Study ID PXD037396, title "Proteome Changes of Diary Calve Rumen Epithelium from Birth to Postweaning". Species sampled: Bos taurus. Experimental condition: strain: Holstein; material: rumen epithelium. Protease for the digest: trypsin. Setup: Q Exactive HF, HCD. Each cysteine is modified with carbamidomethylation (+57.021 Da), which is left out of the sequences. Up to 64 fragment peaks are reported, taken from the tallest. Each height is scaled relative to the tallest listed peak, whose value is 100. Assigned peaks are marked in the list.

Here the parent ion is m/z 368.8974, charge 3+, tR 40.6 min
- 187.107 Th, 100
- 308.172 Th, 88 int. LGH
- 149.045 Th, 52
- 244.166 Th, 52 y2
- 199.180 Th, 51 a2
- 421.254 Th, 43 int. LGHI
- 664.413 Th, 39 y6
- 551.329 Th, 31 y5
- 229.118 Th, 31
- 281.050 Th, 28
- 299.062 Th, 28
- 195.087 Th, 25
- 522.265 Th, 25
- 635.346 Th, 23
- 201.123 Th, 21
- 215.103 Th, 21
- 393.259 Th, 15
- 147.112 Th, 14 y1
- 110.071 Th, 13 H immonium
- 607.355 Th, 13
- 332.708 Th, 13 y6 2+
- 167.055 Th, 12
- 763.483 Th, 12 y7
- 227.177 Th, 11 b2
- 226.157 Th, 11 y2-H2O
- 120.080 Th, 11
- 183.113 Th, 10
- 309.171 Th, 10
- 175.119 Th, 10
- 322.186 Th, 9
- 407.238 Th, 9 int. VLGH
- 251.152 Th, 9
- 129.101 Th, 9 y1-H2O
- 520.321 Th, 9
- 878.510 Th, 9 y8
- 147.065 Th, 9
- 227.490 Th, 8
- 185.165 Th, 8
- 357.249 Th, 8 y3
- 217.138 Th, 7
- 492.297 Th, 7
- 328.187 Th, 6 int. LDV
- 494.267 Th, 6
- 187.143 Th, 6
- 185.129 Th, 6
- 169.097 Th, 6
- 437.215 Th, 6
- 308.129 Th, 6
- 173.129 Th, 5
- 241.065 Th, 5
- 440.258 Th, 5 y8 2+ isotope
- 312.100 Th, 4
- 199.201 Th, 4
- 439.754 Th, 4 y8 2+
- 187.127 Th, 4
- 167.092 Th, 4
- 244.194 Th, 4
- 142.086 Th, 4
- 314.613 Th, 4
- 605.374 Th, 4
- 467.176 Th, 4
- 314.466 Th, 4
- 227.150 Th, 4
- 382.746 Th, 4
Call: ILDVLGHIPK
Estimated confidence: 0.99
Chemical formula: C52H89N13O13; Precursor error: +0.1 ppm; Matched intensity: 42%; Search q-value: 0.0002; Neutral mass: 1103.670 Da; Residues whose order the peaks leave open: G6-H7